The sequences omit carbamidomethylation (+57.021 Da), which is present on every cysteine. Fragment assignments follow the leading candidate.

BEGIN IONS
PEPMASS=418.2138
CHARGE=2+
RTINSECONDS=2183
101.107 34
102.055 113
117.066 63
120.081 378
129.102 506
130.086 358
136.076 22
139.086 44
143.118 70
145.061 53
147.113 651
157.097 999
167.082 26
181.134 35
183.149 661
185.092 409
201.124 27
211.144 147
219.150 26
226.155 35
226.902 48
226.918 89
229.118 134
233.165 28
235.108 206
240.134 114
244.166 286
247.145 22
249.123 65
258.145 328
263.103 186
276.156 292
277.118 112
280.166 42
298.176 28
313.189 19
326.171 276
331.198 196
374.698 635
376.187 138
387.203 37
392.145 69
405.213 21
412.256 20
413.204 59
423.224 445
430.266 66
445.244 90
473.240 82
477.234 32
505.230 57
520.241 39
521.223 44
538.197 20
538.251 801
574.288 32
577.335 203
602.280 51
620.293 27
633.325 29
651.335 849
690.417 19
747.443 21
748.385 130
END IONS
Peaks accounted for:
147.113  y1 +K
276.156  y2 +E
423.224  y3 +F
538.251  y4 +D
651.335  y5 +I
326.171  y5(2+)
748.385  y6 +P
374.698  y6(2+)
185.092  b2 +SP
298.176  b3 +I
413.204  b4 +D
129.102  y1-H2O
130.086  y1-NH3
258.145  y2-H2O
405.213  y3-H2O
520.241  y4-H2O
521.223  y4-NH3
633.325  y5-H2O
167.082  b2-H2O
280.166  b3-H2O
157.097  a2
183.149  int(PI-CO)
201.124  int(ID-CO)
211.144  int(PI)
229.118  int(ID)
235.108  int(DF-CO)
249.123  int(FE-CO)
263.103  int(DF)
277.118  int(FE)
376.187  int(IDF)
392.145  int(DFE)
473.240  int(PIDF)
505.230  int(IDFE)
602.280  int(PIDFE)
101.107  imm K
102.055  imm E
120.081  imm F
Likeliest peptide: SPIDFEK
Estimated probability: 99%
Alternatives: none
Mods: none | Theoretical neutral mass: 834.4123 Da | Mass error: +0.9 ppm | Explained intensity: 85% | Backbone bonds with an ion: 6 of 6 | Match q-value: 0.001 | Protein: Neurofilament protein (NF220, Q25388) | Protein positions: 897-903 | Residues whose order the peaks leave open: none

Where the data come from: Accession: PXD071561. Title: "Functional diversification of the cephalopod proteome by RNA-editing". This one is from Doryteuthis pealeii. Digestion enzyme: trypsin. Fragmentation: HCD; instrument: Orbitrap Exploris 480.